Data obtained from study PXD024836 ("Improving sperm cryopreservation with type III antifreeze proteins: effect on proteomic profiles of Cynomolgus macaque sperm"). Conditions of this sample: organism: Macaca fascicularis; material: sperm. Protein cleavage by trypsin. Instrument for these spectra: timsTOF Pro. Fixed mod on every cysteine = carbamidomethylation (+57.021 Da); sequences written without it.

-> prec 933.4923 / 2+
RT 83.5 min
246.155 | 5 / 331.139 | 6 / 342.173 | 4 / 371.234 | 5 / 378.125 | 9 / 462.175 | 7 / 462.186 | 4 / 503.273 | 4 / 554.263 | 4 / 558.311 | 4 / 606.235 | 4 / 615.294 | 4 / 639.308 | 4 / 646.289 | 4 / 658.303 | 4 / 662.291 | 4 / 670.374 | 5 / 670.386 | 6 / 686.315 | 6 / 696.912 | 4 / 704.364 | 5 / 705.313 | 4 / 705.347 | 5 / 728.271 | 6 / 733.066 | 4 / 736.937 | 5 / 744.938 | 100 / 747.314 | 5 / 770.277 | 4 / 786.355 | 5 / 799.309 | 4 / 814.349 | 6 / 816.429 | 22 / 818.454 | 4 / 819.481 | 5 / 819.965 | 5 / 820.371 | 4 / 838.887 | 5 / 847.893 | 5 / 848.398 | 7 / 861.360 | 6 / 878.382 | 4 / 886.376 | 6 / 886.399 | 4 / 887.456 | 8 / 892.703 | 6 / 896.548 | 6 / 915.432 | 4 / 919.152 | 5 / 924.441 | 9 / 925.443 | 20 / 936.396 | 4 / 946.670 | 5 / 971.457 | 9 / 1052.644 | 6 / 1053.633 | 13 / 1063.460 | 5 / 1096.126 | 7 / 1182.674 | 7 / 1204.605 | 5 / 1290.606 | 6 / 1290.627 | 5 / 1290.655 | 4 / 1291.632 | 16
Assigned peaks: none made
First choice: no peptide assigned
Precursor neutral mass: 1864.970 Da